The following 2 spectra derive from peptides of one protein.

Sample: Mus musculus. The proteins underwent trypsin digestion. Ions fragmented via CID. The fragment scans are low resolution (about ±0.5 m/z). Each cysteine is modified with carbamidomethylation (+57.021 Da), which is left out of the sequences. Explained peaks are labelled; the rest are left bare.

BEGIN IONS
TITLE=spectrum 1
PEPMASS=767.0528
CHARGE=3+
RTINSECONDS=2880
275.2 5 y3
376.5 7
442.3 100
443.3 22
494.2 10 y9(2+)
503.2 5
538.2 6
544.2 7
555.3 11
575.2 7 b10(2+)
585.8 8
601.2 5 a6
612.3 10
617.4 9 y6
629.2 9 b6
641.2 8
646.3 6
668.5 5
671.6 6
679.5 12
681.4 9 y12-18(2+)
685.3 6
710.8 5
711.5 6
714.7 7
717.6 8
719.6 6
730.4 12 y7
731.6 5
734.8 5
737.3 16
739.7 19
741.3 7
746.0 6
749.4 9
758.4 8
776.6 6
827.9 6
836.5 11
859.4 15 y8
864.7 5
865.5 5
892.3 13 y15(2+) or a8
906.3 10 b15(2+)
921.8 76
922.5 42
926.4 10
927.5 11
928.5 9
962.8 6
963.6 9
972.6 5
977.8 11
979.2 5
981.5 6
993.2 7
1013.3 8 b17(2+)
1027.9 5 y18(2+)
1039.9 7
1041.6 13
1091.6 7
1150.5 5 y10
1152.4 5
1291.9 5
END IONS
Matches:
- DEAEALYQTKYQELQITAGK, 0.99

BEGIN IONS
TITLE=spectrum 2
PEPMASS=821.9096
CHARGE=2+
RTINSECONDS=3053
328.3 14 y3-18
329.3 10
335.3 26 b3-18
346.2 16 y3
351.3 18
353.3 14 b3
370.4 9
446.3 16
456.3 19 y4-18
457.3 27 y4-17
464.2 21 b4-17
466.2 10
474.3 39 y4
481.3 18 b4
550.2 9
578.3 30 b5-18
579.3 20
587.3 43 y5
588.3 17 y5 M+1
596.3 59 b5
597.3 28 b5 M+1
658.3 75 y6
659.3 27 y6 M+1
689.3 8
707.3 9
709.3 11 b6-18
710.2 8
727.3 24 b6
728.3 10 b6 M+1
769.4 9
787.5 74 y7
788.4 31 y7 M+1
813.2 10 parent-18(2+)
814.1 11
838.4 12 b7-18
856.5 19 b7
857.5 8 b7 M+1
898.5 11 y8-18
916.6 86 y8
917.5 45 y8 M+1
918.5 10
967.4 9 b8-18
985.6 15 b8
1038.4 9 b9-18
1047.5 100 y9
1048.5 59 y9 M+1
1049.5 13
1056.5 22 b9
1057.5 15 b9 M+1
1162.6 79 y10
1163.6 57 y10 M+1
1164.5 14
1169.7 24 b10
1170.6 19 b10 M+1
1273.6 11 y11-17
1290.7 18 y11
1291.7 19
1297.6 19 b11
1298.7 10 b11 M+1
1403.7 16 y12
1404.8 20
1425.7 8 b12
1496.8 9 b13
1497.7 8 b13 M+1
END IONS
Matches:
- [Gln->pyro-Glu]-QKLQDMEEALQQAK, 0.99

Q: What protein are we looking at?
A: Keratin, type II cytoskeletal 1b (Krt77, Q6IFZ6).

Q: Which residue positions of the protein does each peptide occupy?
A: DEAEALYQTKYQELQITAGK (354-373), QKLQDMEEALQQAK (429-442).

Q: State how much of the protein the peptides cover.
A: Coverage by residue: 34 of 572 (6%).